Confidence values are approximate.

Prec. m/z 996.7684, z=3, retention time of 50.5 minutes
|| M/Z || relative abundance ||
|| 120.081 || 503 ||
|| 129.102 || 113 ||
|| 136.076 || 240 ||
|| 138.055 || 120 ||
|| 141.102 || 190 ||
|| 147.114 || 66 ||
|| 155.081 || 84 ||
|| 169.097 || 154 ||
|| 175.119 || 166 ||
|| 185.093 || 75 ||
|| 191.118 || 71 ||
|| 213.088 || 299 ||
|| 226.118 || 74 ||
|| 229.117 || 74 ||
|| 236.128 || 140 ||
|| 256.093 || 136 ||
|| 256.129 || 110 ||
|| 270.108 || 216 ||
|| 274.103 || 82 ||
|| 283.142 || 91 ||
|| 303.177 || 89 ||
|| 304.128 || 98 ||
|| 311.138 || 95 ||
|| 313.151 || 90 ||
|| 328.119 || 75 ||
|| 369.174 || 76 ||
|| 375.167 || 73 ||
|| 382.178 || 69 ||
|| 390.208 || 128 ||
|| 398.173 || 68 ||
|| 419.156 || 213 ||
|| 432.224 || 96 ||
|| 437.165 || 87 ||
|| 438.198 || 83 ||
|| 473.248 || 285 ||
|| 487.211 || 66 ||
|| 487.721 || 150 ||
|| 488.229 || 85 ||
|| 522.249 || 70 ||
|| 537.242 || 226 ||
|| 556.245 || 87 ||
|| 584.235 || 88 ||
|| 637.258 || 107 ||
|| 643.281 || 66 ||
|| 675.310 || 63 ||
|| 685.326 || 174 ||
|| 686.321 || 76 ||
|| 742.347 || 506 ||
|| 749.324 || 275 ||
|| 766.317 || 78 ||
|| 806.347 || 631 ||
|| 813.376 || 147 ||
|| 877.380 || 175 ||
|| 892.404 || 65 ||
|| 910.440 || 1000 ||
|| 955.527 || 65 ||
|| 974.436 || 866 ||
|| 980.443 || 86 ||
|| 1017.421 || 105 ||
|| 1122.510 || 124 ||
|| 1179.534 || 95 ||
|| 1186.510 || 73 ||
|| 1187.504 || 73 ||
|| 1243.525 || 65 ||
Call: IDGTYFAETPASGFGGSSGPDPAGPDM(+15.99)SQR - probable
Mods: oxidation on M27
Error: -1.5 ppm
Share of listed intensity explained: 70%
Observed mass: 2987.283 Da
Order not fixed by the main ion series: I1-D2, G3-F14, G15-S18, P20-D21, P25-D26
Fragment annotation:
- 175.119: y1+ +R
- 303.177: y2+ +Q
- 390.208: y3+ +S
- 537.242: y4+ +M(+15.99)
- 749.324: y6+ +PD
- 375.167: y6++
- 806.347: y7+ +G
- 877.380: y8+ +A
- 974.436: y9+ +P
- 487.721: y9++
- 1186.510: y11+ +PD
- 1243.525: y12+ +G
- 766.317: y16++
- 229.117: b2+ +ID
- 473.248: y4-CH4SO+
- 685.326: y6-CH4SO+
- 742.347: y7-CH4SO+
- 910.440: y9-CH4SO+
- 1122.510: y11-CH4SO+
- 1179.534: y12-CH4SO+
- 369.174: b4-H2O+
- 980.443: b9-H2O+
- 226.118: int. PAG
- 256.093: int. DGT-H2O
- 256.129: int. PAS
- 270.108: int. GPD
- 274.103: int. DGT
- 313.151: int. PASG
- 382.178: int. YFA
- 437.165: int. DGTY
- 438.198: int. PDPAG
- 120.081: F immonium
- 136.076: Y immonium
- 1187.504: y11+ M+1

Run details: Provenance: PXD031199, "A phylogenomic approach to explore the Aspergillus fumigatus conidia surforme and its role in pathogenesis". Sample details: material: conidial surface peptides (trypsin shaving); medium: potato dextrose agar. Digest: trypsin. MS used: Q Exactive HF.